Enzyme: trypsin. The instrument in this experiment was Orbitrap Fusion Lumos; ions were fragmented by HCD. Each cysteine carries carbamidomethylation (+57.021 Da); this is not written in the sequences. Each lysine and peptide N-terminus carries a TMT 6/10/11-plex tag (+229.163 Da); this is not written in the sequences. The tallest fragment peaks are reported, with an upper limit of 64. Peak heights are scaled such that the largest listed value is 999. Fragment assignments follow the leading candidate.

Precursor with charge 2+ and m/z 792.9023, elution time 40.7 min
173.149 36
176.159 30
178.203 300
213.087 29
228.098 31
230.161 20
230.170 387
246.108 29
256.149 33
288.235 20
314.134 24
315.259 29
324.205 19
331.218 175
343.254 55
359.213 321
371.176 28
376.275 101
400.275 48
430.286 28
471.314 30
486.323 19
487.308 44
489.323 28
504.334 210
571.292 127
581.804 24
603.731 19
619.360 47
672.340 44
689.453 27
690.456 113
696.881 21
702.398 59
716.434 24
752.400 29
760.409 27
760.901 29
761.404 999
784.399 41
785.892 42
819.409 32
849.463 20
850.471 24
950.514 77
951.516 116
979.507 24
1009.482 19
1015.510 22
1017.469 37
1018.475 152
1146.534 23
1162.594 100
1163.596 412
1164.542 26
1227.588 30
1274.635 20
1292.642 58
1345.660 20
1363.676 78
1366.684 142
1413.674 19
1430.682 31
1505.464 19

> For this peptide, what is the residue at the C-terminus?
It is lysine (K).

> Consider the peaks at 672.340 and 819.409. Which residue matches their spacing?
They sit 147.069 apart, and that matches phenylalanine (F) (residue mass 147.068).

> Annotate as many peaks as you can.
y1 +K 376.275
y2 +Q 504.334
y3 +D 619.360
b1 +E 359.213
b3 +PD 571.292
b4 +T 672.340
b5 +F 819.409
y2-H2O 486.323
y2-NH3 487.308
y4-CH4SO 702.398
y5-CH4SO 849.463
y6-CH4SO 950.514
y8-CH4SO 1162.594
b7-CH4SO 1017.469
a1 331.218
precursor-CH4SO 2+ 760.901
internal-PDT 314.134
intact tag 230.170

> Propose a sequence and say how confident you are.
1) EPDTFM[Oxidation]DQK (prob. 99%)

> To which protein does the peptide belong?
Cadherin-1 (Cdh1, P09803), residues 514 to 522.